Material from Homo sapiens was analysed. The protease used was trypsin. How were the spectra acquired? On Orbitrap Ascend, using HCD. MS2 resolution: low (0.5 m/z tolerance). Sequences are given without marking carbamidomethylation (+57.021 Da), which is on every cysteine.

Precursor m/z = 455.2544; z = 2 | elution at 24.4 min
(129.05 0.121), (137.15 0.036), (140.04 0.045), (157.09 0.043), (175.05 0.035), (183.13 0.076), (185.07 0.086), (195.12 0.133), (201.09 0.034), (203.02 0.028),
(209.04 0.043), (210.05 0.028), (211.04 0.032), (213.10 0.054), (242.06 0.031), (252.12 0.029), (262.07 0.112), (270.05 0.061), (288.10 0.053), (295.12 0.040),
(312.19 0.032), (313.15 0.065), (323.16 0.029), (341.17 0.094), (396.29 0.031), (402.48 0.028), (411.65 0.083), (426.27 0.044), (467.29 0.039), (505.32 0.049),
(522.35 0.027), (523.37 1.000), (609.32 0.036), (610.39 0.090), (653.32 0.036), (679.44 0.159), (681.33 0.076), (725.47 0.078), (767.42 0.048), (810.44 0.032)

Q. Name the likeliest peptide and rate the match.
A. ETGVPIAGR(+10)
Estimated probability: 99%

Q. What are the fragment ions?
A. [(185.07, "y1+"), (242.06, "y2+"), (313.15, "y3+"), (426.27, "y4+"), (523.37, "y5+"), (262.07, "y5++"), (679.44, "y7+"), (288.10, "b3+"), (725.47, "b8+"), (295.12, "y3-H2O+"), (505.32, "y5-H2O+"), (213.10, "b2-H2O+"), (270.05, "b3-H2O+"), (203.02, "a2+")]

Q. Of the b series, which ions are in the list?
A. b3 and b8.